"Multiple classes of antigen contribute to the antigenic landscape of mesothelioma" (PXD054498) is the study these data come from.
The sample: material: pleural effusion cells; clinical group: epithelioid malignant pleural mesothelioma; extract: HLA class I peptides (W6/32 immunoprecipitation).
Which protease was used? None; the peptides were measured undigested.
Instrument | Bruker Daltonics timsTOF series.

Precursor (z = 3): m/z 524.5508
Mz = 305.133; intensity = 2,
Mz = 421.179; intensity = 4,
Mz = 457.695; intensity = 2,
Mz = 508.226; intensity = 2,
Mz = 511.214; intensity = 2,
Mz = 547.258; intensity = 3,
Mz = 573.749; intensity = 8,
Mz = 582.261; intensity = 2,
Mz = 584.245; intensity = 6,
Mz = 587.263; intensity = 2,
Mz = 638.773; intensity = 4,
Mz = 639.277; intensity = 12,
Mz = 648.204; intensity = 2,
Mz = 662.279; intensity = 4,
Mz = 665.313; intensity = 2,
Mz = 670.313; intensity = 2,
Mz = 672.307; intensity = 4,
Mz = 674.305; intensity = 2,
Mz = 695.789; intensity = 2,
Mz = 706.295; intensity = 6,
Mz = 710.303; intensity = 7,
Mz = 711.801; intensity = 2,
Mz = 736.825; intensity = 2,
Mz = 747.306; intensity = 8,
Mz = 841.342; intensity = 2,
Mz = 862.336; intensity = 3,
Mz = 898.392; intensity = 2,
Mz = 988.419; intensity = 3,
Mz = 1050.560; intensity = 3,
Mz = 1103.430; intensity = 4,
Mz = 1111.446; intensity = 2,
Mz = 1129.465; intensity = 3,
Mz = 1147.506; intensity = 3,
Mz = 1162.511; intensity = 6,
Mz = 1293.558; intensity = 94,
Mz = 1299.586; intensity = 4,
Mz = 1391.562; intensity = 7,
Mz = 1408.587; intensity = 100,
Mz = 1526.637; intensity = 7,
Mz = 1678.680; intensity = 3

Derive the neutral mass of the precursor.
Mass (neutral) 1570.631 Da, computed as (m/z − 1.00728) × 3.

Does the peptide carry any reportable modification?
No, none.

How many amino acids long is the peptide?
The peptide has 11 residues.

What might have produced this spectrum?
YDFQRDYYDRM
Est. probability: 0.99

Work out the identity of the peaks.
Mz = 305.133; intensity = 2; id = ?,
Mz = 421.179; intensity = 4; id = y3,
Mz = 457.695; intensity = 2; id = ?,
Mz = 508.226; intensity = 2; id = ?,
Mz = 511.214; intensity = 2; id = ?,
Mz = 547.258; intensity = 3; id = DFQR internal,
Mz = 573.749; intensity = 8; id = y8^2,
Mz = 582.261; intensity = 2; id = ?,
Mz = 584.245; intensity = 6; id = y4,
Mz = 587.263; intensity = 2; id = ?,
Mz = 638.773; intensity = 4; id = y9-NH3^2,
Mz = 639.277; intensity = 12; id = ?,
Mz = 648.204; intensity = 2; id = ?,
Mz = 662.279; intensity = 4; id = ?,
Mz = 665.313; intensity = 2; id = ?,
Mz = 670.313; intensity = 2; id = ?,
Mz = 672.307; intensity = 4; id = ?,
Mz = 674.305; intensity = 2; id = ?,
Mz = 695.789; intensity = 2; id = y10-H2O^2,
Mz = 706.295; intensity = 6; id = ?,
Mz = 710.303; intensity = 7; id = ?,
Mz = 711.801; intensity = 2; id = b10^2,
Mz = 736.825; intensity = 2; id = ?,
Mz = 747.306; intensity = 8; id = y5,
Mz = 841.342; intensity = 2; id = ?,
Mz = 862.336; intensity = 3; id = y6,
Mz = 898.392; intensity = 2; id = ?,
Mz = 988.419; intensity = 3; id = b7,
Mz = 1050.560; intensity = 3; id = ?,
Mz = 1103.430; intensity = 4; id = ?,
Mz = 1111.446; intensity = 2; id = ?,
Mz = 1129.465; intensity = 3; id = y8-NH3,
Mz = 1147.506; intensity = 3; id = ?,
Mz = 1162.511; intensity = 6; id = ?,
Mz = 1293.558; intensity = 94; id = y9,
Mz = 1299.586; intensity = 4; id = ?,
Mz = 1391.562; intensity = 7; id = y10-NH3,
Mz = 1408.587; intensity = 100; id = y10,
Mz = 1526.637; intensity = 7; id = ?,
Mz = 1678.680; intensity = 3; id = ?

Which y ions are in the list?
y3, y4, y5, y6, y8, y9 and y10.

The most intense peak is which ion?
At m/z 1408.587: y10, corresponding to the last 10 residues (DFQRDYYDRM), charge 1+.

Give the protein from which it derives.
Heterogeneous nuclear ribonucleoproteins C1/C2 (HNRNPC, P07910), residues 126 to 136.

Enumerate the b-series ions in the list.
b7 and b10.